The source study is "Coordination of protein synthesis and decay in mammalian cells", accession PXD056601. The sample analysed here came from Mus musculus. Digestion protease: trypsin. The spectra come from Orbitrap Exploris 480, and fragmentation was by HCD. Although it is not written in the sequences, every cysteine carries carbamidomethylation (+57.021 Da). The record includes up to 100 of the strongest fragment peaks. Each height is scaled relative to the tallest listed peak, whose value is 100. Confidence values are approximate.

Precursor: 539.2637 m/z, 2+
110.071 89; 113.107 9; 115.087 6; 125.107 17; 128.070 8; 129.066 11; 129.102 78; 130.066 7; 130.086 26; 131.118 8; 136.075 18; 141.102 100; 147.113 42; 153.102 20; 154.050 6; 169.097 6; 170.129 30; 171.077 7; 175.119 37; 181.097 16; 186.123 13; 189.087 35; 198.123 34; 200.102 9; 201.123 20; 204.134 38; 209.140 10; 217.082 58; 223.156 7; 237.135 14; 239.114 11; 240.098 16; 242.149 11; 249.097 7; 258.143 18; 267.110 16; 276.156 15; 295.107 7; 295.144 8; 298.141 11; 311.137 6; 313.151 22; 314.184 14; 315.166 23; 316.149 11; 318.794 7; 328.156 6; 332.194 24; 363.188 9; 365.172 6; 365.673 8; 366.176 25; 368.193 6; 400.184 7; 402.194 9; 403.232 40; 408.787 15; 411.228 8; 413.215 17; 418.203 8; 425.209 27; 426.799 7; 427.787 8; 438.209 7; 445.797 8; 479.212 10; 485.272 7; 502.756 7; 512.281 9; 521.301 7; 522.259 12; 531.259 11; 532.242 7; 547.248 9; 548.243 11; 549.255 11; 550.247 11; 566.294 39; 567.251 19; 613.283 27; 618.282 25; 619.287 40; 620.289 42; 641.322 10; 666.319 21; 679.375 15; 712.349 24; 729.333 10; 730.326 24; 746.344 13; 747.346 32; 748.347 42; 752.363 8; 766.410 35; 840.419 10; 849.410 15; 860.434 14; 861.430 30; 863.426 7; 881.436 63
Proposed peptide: VEHVSYSEK (very strong, 99%)
Precursor error: -0.9 ppm
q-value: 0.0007
From protein: Stonin-1 (Ston1, Q8CDJ8)
Protein positions: 343-351
Residues the ladder does not order: V1-E2, S5-Y6
Matched peaks: 110.071 immonium H; 129.102 y1-H2O; 130.086 y1-NH3; 136.075 immonium Y; 147.113 y1; 201.123 a2; 258.143 y2-H2O; 276.156 y2; 298.141 y5-H2O^2; 363.188 y3; 366.176 b3; 425.209 y7^2; 613.283 y5; 712.349 y6; 849.410 y7
Probable second peptide in the scan: SEIQAEQDR [z=2] - 175.119 y1; 217.082 b2; 418.203 y3; 547.248 y4; 618.282 y5; 746.344 y6